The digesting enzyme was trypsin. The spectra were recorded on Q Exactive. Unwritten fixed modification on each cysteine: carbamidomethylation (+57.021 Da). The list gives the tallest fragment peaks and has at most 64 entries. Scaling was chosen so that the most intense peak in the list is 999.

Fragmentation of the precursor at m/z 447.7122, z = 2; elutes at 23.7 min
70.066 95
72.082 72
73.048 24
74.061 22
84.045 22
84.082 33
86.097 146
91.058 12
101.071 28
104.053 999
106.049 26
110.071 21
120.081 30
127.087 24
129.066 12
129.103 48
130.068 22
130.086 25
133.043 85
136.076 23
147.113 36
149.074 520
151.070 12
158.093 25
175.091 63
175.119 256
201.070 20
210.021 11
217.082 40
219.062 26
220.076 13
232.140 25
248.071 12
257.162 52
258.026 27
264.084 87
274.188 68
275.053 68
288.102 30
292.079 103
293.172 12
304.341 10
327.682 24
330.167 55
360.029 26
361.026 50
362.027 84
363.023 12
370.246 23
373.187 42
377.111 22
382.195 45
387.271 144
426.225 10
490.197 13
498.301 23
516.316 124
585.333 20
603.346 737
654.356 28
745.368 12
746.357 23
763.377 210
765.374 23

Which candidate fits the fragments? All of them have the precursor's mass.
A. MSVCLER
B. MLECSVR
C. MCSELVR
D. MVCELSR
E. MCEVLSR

C
Per candidate, the matched b and y ions number 3 for A, 4 for B, 8 for C, 3 for D and 5 for E.

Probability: 99%
Assignments: 72.082 -> Imm-V; 84.045 -> Imm-E-H2O; 86.097 -> Imm-L/I; 104.053 -> Imm-M; 133.043 -> Imm-C(cam); 158.093 -> y1-NH3; 175.119 -> y1; 217.082 -> int. SE; 220.076 -> int. CS-CO; 248.071 -> int. CS; 257.162 -> y2-NH3; 264.084 -> a2; 274.188 -> y2; 292.079 -> b2; 293.172 -> y5-H2O++; 330.167 -> int. SEL; 370.246 -> y3-NH3; 373.187 -> y6-H2O++; 377.111 -> int. CSE; 382.195 -> y6++; 387.271 -> y3; 490.197 -> int. CSEL; 498.301 -> y4-H2O; 516.316 -> y4; 585.333 -> y5-H2O; 603.346 -> y5; 745.368 -> y6-H2O; 746.357 -> y6-NH3; 763.377 -> y6